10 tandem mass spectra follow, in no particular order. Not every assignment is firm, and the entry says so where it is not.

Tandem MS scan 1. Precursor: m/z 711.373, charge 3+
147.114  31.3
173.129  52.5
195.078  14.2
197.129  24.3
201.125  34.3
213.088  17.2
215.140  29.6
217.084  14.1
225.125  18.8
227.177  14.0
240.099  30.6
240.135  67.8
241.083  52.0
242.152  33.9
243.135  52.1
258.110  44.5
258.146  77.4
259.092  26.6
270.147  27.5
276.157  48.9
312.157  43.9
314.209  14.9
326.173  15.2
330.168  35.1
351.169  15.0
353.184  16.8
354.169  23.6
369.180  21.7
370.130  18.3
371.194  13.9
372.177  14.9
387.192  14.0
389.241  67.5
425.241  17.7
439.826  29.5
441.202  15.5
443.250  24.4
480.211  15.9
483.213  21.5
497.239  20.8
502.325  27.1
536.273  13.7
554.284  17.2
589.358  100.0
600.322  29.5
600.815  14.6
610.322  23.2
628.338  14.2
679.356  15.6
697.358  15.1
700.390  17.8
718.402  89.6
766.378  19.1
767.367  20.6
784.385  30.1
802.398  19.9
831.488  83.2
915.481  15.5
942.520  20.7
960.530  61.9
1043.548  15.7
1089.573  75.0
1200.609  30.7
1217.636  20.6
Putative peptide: EKEQLSSLQEELESLLEK - near certain
Molecular formula: C91H154N22O36; Protein match: Transcription initiation factor TFIID subunit 7 (TAF7, Q15545); Position in protein: 332-349; Protein's organism: Homo sapiens; Observed mass: 2131.097 Da; Order not fixed by the main ion series: E1-K2, Q4-L5
Fragment annotation: 147.114 y1, 173.129 int LS-CO, 201.125 int LS, 215.140 int EL-CO, 217.084 int ES, 225.125 int EL-H2O, 227.177 int LL, 240.099 int EQ-H2O, 240.135 b2-H2O, 241.083 int EE-H2O, 242.152 int QL, 243.135 int EL, 258.110 int EQ, 258.146 b2, 259.092 int EE, 276.157 y2, 312.157 int LES-H2O, 314.209 int SLL, 330.168 int LES, 353.184 int EQL-H2O, 354.169 int EEL-H2O, 369.180 b3-H2O, 371.194 int EQL, 372.177 int EEL, 387.192 b3, 389.241 y3, 443.250 int LESL, 497.239 b4-H2O, 502.325 y4, 589.358 y5, 610.322 b5-H2O, 628.338 b5, 697.358 b6-H2O, 700.390 y6-H2O, 718.402 y6, 784.385 b7-H2O, 802.398 b7, 831.488 y7, 915.481 b8, 942.520 y8-H2O, 960.530 y8, 1043.548 b9, 1089.573 y9, 1200.609 y10-NH3, 1217.636 y10

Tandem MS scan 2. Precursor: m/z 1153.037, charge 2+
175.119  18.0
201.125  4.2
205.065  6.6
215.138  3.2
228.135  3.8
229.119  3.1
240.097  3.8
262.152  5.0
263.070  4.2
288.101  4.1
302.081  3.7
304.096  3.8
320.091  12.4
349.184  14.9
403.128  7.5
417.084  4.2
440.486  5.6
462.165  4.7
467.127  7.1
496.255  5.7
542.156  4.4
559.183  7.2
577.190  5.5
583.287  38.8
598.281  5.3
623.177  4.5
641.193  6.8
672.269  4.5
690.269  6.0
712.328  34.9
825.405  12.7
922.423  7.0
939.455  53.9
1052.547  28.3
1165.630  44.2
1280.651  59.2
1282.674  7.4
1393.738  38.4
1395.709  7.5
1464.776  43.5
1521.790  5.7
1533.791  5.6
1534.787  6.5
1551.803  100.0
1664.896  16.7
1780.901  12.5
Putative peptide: SSM(+15.99)GM(+15.99)DISAIDLINIESFSSR - near certain
Molecular formula: C95H157N25O37S2; Protein match: Nucleolar protein 56 (NOP56, O00567); Position in protein: 250-270; Protein's organism: Homo sapiens; Observed mass: 2304.059 Da; Order not fixed by the main ion series: S1-D6
Fragment annotation: 175.119 y1, 201.125 int IS, 205.065 int M(+15.99)G, 228.135 int IN, 229.119 int DI, 262.152 y2, 263.070 int M(+15.99)D, 304.096 b3-H2O, 320.091 int GM(+15.99)D, 349.184 y3, 462.165 b5-CH4SO, 467.127 int M(+15.99)GM(+15.99)D, 496.255 y4, 583.287 y5, 623.177 b6-H2O, 641.193 b6, 712.328 y6, 825.405 y7, 922.423 y8-NH3, 939.455 y8, 1052.547 y9, 1165.630 y10, 1280.651 y11, 1393.738 y12, 1464.776 y13, 1533.791 y14-H2O, 1534.787 y14-NH3, 1551.803 y14, 1664.896 y15

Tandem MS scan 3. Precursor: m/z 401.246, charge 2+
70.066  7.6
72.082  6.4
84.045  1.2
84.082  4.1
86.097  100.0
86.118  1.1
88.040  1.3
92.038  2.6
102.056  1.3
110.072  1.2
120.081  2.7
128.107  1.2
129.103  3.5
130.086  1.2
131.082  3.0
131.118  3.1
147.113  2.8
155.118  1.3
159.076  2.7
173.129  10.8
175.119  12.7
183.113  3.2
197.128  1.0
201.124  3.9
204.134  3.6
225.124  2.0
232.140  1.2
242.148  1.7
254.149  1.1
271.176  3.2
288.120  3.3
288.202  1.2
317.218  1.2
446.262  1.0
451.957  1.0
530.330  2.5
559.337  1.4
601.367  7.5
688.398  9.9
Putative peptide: LSAEILR - very likely
Molecular formula: C35H64N10O11; Observed mass: 800.477 Da; Order not fixed by the main ion series: E4-I5
Fragment annotation: 84.045 imm. E-H2O, 86.097 imm. L/I, 102.056 imm. E, 131.082 int SA-CO, 159.076 int SA, 173.129 a2, 175.119 y1, 183.113 b2-H2O, 201.124 b2, 254.149 b3-H2O, 271.176 y2-NH3, 288.120 int SAE, 288.202 y2, 530.330 y4, 601.367 y5, 688.398 y6

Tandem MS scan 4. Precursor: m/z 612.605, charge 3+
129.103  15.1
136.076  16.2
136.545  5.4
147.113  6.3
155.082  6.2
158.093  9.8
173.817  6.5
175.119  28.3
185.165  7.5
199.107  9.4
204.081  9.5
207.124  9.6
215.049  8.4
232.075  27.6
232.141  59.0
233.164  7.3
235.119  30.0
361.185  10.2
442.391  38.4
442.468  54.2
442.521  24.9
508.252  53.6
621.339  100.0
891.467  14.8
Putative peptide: AC(+57.02)PHM(+15.99)ATC(+57.02)GNVLFEGR - very likely
Molecular formula: C75H118N24O24S3; Protein match: Cytosolic carboxypeptidase 1 (AGTPBP1, Q9UPW5); Position in protein: 570-585; Protein's organism: Homo sapiens; Observed mass: 1834.793 Da; Order not fixed by the main ion series: A1-C2, P3-C8, G9-V11
Fragment annotation: 158.093 y1-NH3, 175.119 y1, 204.081 a2, 207.124 int PH-CO, 232.075 b2, 232.141 y2, 235.119 int PH, 361.185 y3, 508.252 y4, 621.339 y5, 891.467 y8

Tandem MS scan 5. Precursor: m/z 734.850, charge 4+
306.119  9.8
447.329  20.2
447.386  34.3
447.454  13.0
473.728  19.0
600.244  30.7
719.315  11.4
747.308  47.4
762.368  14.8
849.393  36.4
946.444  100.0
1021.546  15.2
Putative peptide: HGEEFFPTSNSLLHGTHVPSTEEIDR - toss-up
Observed mass: 2935.371 Da
Fragment annotation: 306.119 b3-H2O, 473.728 y8(2+), 600.244 b5, 719.315 a6, 747.308 b6, 762.368 y6, 849.393 y7, 946.444 y8

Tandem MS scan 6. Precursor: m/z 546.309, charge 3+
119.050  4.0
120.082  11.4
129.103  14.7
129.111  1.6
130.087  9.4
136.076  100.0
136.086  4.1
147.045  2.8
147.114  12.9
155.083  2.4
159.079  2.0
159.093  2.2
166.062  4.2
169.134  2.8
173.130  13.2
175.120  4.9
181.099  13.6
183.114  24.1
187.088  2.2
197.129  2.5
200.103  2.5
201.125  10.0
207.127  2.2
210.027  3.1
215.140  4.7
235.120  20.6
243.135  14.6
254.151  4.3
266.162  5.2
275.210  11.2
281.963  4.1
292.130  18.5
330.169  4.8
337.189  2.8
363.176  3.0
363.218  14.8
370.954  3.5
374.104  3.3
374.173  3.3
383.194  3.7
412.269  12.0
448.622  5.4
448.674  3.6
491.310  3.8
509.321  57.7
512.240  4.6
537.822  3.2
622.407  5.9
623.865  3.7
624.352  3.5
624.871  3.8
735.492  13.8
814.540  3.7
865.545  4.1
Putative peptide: (-17.03)-QVYQASLELIPHKK - near certain
Molecular formula: C76H121N19O21; Protein match: Crooked neck-like protein 1 (CRNKL1, Q9BZJ0); Position in protein: 556-569; Protein's organism: Homo sapiens; Observed mass: 1635.905 Da; Order not fixed by the main ion series: Q1-Y3, Q4-E8
Fragment annotation: 129.103 y1-H2O, 130.087 y1-NH3, 136.076 imm. Y, 147.114 y1, 159.079 int AS, 173.130 int SL-CO, 183.114 a2, 200.103 int QA, 201.125 int SL, 207.127 int PH-CO, 215.140 int LE-CO, 235.120 int PH, 243.135 int LE, 266.162 int HK, 275.210 y2, 292.130 int YQ, 330.169 int SLE, 363.218 int PHK, 374.173 b3, 412.269 y3, 491.310 y4-H2O, 509.321 y4, 622.407 y5, 623.865 y11-NH3(2+), 735.492 y6

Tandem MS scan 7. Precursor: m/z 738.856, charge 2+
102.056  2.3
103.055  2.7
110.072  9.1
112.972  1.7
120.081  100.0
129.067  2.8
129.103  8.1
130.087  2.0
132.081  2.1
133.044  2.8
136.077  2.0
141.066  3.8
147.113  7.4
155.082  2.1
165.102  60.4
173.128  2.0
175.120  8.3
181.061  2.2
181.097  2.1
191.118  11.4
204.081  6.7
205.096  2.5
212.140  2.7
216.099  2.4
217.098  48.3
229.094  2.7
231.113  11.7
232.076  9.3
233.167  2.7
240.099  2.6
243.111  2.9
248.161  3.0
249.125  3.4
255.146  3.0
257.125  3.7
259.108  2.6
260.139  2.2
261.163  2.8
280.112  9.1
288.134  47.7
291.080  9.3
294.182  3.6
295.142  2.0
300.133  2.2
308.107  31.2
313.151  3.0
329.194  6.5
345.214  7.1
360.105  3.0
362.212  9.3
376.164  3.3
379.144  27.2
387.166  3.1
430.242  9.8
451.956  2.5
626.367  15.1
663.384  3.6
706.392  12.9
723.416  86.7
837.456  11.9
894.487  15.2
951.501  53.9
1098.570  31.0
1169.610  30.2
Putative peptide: FC(+57.02)AFGGNPPVTGPR - near certain
Molecular formula: C66H97N19O18S; Protein match: DNA-directed RNA polymerase I subunit RPA34 (POLR1G, O15446); Position in protein: 149-162; Protein's organism: Homo sapiens; Observed mass: 1475.697 Da; Order not fixed by the main ion series: F1-C2, P9-V10, G12-P13
Fragment annotation: 120.081 imm. F, 133.044 imm. C(cam), 155.082 int GP, 175.120 y1, 204.081 int C(+57.02)A-CO, 205.096 int FG, 229.094 int GGN, 232.076 int C(+57.02)A, 255.146 y2-NH3, 280.112 a2, 294.182 int PPV, 308.107 b2, 329.194 y3, 362.212 y7(2+), 376.164 int FGGN, 379.144 b3, 430.242 y4, 626.367 y6, 706.392 y7-NH3, 723.416 y7, 837.456 y8, 894.487 y9, 951.501 y10, 1098.570 y11, 1169.610 y12

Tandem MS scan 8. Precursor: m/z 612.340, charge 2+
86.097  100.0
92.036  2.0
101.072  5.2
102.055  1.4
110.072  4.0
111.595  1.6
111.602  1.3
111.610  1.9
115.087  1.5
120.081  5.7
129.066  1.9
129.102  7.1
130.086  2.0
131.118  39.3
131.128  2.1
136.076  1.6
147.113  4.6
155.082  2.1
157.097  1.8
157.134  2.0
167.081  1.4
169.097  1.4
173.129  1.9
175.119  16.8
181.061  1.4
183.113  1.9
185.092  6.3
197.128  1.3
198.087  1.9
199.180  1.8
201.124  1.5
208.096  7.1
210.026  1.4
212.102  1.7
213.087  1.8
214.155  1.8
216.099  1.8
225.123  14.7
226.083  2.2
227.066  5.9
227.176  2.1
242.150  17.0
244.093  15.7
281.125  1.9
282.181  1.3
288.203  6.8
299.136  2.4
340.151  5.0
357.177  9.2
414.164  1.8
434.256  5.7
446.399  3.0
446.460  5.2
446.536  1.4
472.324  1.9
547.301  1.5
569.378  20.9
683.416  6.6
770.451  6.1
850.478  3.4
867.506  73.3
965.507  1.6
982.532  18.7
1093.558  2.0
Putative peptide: LQDPSNPAIIR - near certain
Molecular formula: C53H90N16O17; Observed mass: 1222.665 Da; Order not fixed by the main ion series: L1-Q2, A8-I9
Fragment annotation: 86.097 imm. L/I, 101.072 imm. Q, 157.097 int PS-CO, 167.081 int PS-H2O, 169.097 int PA, 175.119 y1, 185.092 int PS, 199.180 int II-CO, 212.102 int NP, 213.087 int DP, 214.155 a2, 216.099 int QD-CO, 225.123 b2-NH3, 227.176 int II, 242.150 b2, 244.093 int QD, 281.125 int PSN-H2O, 282.181 int PAI, 288.203 y2, 299.136 int PSN, 340.151 b3-NH3, 357.177 b3, 414.164 int DPSN, 434.256 y8(2+), 472.324 y4, 569.378 y5, 683.416 y6, 770.451 y7, 850.478 y8-NH3, 867.506 y8, 965.507 y9-NH3, 982.532 y9, 1093.558 y10-NH3

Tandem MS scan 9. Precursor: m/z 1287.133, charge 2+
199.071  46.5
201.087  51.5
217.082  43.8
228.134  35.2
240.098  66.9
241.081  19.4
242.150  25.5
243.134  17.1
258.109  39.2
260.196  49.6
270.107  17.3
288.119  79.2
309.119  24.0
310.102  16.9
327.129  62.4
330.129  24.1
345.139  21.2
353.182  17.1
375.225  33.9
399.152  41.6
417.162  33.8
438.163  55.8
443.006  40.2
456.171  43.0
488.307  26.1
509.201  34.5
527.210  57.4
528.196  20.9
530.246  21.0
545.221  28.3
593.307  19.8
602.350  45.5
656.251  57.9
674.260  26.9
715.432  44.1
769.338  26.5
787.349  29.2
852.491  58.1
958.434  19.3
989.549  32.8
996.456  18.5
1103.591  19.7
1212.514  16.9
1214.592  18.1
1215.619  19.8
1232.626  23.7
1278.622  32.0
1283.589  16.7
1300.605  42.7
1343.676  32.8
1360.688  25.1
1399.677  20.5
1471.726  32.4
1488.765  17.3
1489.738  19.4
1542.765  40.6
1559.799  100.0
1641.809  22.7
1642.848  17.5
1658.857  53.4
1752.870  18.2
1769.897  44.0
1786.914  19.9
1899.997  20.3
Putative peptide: EQSEAELQVAQQENHHLNLDLK - near certain
Molecular formula: C108H173N33O40; Protein match: Calcium-binding and coiled-coil domain-containing protein 1 (CALCOCO1, Q9P1Z2); Position in protein: 280-301; Protein's organism: Homo sapiens; Observed mass: 2572.251 Da; Order not fixed by the main ion series: E1-Q2, E4-A5, L21-K22
Fragment annotation: 199.071 int SE-H2O, 201.087 int EA, 217.082 int SE, 228.134 int QV, 240.098 b2-H2O, 241.081 b2-NH3, 242.150 int LQ, 243.134 int EL, 258.109 b2, 260.196 y2, 270.107 int SEA-H2O, 288.119 int SEA, 327.129 b3-H2O, 330.129 int EAE, 345.139 b3, 375.225 y3, 417.162 int SEAE, 456.171 b4-H2O, 488.307 y4, 527.210 b5-H2O, 528.196 b5-NH3, 545.221 b5, 602.350 y5, 656.251 b6-H2O, 674.260 b6, 715.432 y6, 769.338 b7-H2O, 787.349 b7, 852.491 y7, 989.549 y8, 996.456 b9-H2O, 1103.591 y9, 1215.619 y10-NH3, 1232.626 y10, 1278.622 precursor-NH3(2+), 1343.676 y11-NH3, 1360.688 y11, 1471.726 y12-NH3, 1488.765 y12, 1542.765 y13-NH3, 1559.799 y13, 1658.857 y14, 1769.897 y15-NH3, 1786.914 y15, 1899.997 y16

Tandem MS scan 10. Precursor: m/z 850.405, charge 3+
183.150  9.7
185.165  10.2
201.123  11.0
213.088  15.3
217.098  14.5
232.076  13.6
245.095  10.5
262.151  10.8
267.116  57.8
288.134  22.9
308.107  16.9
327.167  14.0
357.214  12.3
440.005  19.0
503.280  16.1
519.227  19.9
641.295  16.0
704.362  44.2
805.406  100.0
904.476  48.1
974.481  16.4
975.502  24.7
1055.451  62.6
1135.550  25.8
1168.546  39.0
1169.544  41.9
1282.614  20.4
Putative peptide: M(+15.99)FPTQGFTEIVFC(+57.02)AVTSNEQVK - very likely
Molecular formula: C113H173N27O36S2; Protein match: Histone acetyltransferase KAT2A (KAT2A, Q92830); Position in protein: 567-588; Protein's organism: Homo sapiens; Observed mass: 2548.193 Da; Order not fixed by the main ion series: M1-E9, S17-N18, E19-K22
Fragment annotation: 201.123 int VT, 232.076 int C(+57.02)A, 267.116 a2, 308.107 int FC(+57.02), 327.167 int PTQ, 357.214 y3-NH3, 503.280 y4, 704.362 y6, 805.406 y7, 904.476 y8, 975.502 y9, 1055.451 b9, 1135.550 y10, 1168.546 b10, 1169.544 b10 M+1, 1282.614 y11

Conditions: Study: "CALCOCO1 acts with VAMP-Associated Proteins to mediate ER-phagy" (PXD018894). Species sampled: Homo sapiens. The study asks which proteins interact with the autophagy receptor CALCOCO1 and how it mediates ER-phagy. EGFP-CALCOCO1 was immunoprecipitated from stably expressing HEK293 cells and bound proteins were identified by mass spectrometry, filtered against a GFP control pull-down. Sample conditions: strain: Flp-In T-REx HEK293; material: cell lysate; genotype: stable expression of EGFP-CALCOCO1; treatment: bait: EGFP-CALCOCO1; extract: GFP immunoprecipitate. The peptides result from digestion with trypsin. These are HCD spectra acquired on Q Exactive.